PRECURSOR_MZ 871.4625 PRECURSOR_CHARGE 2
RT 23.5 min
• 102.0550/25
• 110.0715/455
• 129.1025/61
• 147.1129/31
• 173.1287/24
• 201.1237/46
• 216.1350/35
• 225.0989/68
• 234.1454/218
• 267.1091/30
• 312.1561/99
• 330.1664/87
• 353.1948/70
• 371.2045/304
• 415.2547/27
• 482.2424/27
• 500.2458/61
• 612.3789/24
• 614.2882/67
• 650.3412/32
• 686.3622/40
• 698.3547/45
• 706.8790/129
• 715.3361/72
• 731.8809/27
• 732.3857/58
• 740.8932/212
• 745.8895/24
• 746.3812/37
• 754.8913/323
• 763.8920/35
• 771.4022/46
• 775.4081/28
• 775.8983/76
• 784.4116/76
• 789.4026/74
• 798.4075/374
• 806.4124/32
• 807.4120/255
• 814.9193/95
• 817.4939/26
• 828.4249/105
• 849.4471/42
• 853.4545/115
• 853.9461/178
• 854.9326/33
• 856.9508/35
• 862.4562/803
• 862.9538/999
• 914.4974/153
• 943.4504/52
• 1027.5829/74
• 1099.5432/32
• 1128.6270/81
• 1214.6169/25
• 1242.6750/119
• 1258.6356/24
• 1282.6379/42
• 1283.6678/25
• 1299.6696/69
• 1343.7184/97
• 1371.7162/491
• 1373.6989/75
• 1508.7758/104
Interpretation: ISEISLRDLTNEHSK (confident, 99%)
Modifications: none; Chemical formula: C73H124N22O27; Theoretical neutral mass: 1740.9006 Da; Precursor mass error: +5.6 ppm; Intensity explained: 81%; Bonds covered: 13 of 14; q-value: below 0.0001; Protein's organism: Methanococcus maripaludis; Measured neutral mass: 1740.910 Da; Order not shown by the fragments: S5-L6
Annotation: 147.1129 -> y1, 234.1454 -> y2, 371.2045 -> y3, 500.2458 -> y4, 614.2882 -> y5, 715.3361 -> y6, 828.4249 -> y7, 943.4504 -> y8, 1099.5432 -> y9, 1299.6696 -> y11, 650.3412 -> y11(2+), 706.8790 -> y12(2+), 771.4022 -> y13(2+), 814.9193 -> y14(2+), 201.1237 -> b2, 330.1664 -> b3, 914.4974 -> b8, 1027.5829 -> b9, 1128.6270 -> b10, 1242.6750 -> b11, 1371.7162 -> b12, 686.3622 -> b12(2+), 1508.7758 -> b13, 754.8913 -> b13(2+), 798.4075 -> b14(2+), 129.1025 -> y1-18, 216.1350 -> y2-18, 353.1948 -> y3-18, 482.2424 -> y4-18, 1282.6379 -> y11-17, 806.4124 -> y14-17(2+), 312.1561 -> b3-18, 745.8895 -> b13-18(2+), 746.3812 -> b13-17(2+), 789.4026 -> b14-18(2+), 173.1287 -> a2, 1343.7184 -> a12, 862.4562 -> prec-18(2+), 862.9538 -> prec-17(2+), 225.0989 -> internal HS, 267.1091 -> internal EH, 102.0550 -> immonium E, 110.0715 -> immonium H

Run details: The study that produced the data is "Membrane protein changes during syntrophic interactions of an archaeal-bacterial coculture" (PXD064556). Organisms in this study: Nitratidesulfovibrio vulgaris str. Hildenborough and Methanococcus maripaludis S2. Recorded for this sample: treatment: monoculture; material: whole cells; medium: CCMA medium, anaerobic, 37 °C; time: stationary phase. Cleavage enzyme: trypsin. Fragment spectra were generated by HCD and measured on Orbitrap Exploris 480.